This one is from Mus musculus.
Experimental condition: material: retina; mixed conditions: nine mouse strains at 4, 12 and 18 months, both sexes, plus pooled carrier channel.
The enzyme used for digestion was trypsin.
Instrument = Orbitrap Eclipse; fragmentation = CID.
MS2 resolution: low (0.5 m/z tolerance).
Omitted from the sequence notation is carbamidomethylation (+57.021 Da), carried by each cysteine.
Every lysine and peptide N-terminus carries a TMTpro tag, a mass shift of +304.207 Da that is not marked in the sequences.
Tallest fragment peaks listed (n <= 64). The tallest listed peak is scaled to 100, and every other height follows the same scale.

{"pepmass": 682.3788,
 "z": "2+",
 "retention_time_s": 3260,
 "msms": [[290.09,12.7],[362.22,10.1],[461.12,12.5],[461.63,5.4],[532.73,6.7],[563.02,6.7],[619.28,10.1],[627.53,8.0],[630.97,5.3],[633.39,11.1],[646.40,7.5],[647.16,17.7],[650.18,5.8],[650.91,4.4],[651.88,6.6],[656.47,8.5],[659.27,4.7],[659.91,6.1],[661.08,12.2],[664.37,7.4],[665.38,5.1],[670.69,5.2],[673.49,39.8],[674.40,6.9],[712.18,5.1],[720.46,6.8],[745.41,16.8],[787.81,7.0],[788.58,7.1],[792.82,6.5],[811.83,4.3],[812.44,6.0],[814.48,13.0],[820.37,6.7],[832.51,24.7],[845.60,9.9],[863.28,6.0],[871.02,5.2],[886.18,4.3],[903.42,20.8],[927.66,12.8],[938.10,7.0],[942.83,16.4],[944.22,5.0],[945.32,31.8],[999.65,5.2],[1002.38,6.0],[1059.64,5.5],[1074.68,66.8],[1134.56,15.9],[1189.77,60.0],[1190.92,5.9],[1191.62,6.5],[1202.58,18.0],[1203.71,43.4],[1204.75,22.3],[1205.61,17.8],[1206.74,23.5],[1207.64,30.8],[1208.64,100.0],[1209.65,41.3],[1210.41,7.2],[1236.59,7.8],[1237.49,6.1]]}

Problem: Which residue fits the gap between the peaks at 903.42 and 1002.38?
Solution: The spacing comes out at 98.96. That corresponds to valine (V), residue mass 99.07.

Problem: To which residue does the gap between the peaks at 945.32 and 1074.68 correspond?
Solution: The spacing comes out at 129.36. That corresponds to glutamate (E), residue mass 129.04.

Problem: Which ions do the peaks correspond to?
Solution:
y2 290.09
b1 362.22
b2 461.12
y5 619.28
b4 646.40
precursor-H2O^2 673.49
b5 745.41
b6-H2O or y7-H2O 814.48
b6 or y7 832.51
y8 903.42
b7-H2O 927.66
b7 945.32
y9 1002.38
b8 1074.68
b9 1189.77
b9 iso1 1190.92

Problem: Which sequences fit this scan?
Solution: GVANVSIEDR
Conf.: 0.99

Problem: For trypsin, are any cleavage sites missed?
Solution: No site was missed.